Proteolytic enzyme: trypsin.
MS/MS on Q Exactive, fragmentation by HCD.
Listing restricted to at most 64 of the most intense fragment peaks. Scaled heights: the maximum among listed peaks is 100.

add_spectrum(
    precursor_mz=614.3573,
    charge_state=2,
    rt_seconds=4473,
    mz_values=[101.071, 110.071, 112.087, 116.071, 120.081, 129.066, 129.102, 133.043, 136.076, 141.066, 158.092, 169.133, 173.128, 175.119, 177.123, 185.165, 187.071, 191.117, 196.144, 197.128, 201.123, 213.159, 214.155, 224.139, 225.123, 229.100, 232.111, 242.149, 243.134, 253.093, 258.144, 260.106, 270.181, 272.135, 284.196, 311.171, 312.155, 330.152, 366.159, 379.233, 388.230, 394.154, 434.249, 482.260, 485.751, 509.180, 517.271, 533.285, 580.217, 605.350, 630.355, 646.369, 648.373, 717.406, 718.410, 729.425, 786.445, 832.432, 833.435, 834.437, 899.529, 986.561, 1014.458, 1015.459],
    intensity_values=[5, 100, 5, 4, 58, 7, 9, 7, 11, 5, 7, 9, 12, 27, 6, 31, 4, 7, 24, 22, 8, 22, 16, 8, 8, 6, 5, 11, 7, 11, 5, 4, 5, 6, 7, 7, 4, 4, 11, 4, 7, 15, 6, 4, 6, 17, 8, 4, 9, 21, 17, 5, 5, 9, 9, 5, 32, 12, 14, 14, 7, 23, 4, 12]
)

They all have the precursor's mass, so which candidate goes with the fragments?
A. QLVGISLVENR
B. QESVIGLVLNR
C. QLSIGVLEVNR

Choice C (QLSIGVLEVNR). Matched ions (b and y): 5 for A, 1 for B and 9 for C.

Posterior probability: 0.99
Fragment ions:
| m/z | ion |
|---|---|
| 175.119 | y1 |
| 388.230 | y3 |
| 517.271 | y4 |
| 630.355 | y5 |
| 729.425 | y6 |
| 786.445 | y7 |
| 899.529 | y8 |
| 986.561 | y9 |
| 242.149 | b2 |
| 158.092 | y1-17 |
| 272.135 | y2-17 |
| 224.139 | b2-18 |
| 225.123 | b2-17 |
| 311.171 | b3-18 |
| 312.155 | b3-17 |
| 482.260 | b5-17 |
| 101.071 | a1 |
| 214.155 | a2 |
| 605.350 | precursor-18^2+ |
| 258.144 | int(SIG) |
| 270.181 | int(IGV) |
| 112.087 | Imm-R-17 |